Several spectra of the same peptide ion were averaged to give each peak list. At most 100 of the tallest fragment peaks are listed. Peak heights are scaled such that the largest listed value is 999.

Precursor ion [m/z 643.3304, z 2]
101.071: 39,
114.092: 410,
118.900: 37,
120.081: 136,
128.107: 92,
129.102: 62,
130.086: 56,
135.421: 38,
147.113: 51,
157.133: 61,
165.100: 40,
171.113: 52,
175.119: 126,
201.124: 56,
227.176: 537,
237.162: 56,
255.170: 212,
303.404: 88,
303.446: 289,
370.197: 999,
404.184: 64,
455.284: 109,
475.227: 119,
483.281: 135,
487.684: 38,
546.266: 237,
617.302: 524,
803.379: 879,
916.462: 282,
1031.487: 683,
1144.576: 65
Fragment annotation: 175.119 -> y_1 +R, 475.227 -> y_4 +AND, 546.266 -> y_5 +A, 617.302 -> y_6 +A, 803.379 -> y_7 +W, 916.462 -> y_8 +I, 1031.487 -> y_9 +D, 1144.576 -> y_10 +I, 255.170 -> b_2 +[Acetyl]-VI, 370.197 -> b_3 +D, 483.281 -> b_4 +I, 237.162 -> b_2-18, 114.092 -> a_1, 227.176 -> a_2, 455.284 -> a_4
Candidate: [Acetyl]-VIDIWAAANDR (prob. 0.99)
Chemical formula: C57H88N16O18
Intensity explained: 82%
Bonds covered: 8 of 10
Protein match: DNA-directed RNA polymerase subunit beta' (rpoC, P0A8T7)
Location: 682-692
Protein's organism: Escherichia coli
Residues the ladder does not order: A8-D10

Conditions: The specimen is from Escherichia coli. Fragmented by HCD.